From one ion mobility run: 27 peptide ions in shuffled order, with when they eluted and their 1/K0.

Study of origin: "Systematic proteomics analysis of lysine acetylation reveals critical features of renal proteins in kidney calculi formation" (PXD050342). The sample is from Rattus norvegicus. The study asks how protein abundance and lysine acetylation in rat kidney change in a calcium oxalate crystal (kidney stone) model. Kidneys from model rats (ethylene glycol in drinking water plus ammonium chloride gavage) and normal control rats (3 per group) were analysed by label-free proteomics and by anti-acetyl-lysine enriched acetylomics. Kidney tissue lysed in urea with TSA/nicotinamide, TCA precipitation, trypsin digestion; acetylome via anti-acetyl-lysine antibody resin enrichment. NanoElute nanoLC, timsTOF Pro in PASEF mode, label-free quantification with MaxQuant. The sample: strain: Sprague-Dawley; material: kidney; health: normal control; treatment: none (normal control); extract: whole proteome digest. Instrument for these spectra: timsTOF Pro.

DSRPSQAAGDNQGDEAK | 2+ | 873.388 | 6.4 min | 1.094
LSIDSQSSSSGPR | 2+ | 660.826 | 16.2 min | 0.956
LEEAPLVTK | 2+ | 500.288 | 26.9 min | 0.844
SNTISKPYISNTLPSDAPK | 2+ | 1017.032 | 36.2 min | 1.219
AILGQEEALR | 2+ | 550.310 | 33.1 min | 0.910
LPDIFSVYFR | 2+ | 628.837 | 80.7 min | 0.946
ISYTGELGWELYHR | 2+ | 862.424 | 59.7 min | 1.191
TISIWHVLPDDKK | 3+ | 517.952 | 51.2 min | 0.797
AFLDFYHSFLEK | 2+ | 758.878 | 78.3 min | 1.089
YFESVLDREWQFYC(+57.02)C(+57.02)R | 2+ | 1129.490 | 72.9 min | 1.267
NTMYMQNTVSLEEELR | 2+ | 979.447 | 61.6 min | 1.181
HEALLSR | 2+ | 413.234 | 10.3 min | 0.817
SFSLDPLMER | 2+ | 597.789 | 65.5 min | 0.937
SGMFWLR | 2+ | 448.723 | 60.8 min | 0.806
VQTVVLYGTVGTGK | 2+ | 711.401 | 44.1 min | 1.074
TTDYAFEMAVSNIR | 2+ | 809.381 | 66.0 min | 1.063
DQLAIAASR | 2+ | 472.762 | 17.9 min | 0.835
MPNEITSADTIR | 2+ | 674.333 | 33.2 min | 0.969
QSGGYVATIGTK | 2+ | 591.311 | 21.7 min | 0.922
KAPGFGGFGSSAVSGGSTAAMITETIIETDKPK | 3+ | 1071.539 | 77.5 min | 1.279
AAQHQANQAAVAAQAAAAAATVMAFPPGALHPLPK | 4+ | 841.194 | 78.7 min | 1.135
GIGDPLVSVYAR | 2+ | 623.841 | 57.8 min | 0.983
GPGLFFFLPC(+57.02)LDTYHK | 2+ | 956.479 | 81.6 min | 1.230
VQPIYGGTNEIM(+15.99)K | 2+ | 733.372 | 29.5 min | 1.027
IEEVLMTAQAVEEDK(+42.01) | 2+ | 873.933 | 55.5 min | 1.111
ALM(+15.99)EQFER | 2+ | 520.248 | 19.3 min | 0.859
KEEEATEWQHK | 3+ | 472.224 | 8.0 min | 0.790